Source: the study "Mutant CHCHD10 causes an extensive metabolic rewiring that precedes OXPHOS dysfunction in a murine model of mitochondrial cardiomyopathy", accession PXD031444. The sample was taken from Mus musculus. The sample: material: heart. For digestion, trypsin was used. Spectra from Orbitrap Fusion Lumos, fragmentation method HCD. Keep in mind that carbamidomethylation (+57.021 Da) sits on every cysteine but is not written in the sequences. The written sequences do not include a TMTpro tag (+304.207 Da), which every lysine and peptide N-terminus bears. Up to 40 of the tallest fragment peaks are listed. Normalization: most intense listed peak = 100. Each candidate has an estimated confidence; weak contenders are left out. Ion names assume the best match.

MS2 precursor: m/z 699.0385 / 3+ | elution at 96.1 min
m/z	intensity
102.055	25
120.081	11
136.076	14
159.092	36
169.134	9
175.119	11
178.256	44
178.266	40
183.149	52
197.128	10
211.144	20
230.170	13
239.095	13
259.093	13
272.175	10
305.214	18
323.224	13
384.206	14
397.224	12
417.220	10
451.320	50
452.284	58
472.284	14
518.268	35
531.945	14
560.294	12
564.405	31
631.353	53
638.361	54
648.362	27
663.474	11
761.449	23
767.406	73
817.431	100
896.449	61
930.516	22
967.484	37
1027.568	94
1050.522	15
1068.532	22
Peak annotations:
175.119  y1 +R
417.220  y3 +NQ
518.268  y4 +T
631.353  y5 +I
817.431  y6 +W
930.516  y7 +I
1027.568  y8 +P
452.284  b1 +F
638.361  b2 +W
767.406  b3 +E
896.449  b4 +E
967.484  b5 +A
1068.532  b6 +T
1050.522  b6-H2O
183.149  int. PI-CO
211.144  int. PI
259.093  int. EE
397.224  int. PIW
102.055  imm E
120.081  imm F
159.092  imm W
305.214  intact tag
Likeliest peptide: FWEEATPIWITNQR, probability 0.99
Modifications: only the fixed ones | Precursor mass error: +3.7 ppm | Matched intensity: 70% | Bonds covered: 12 of 13 | Species: Mus musculus | Measured neutral mass: 2094.094 Da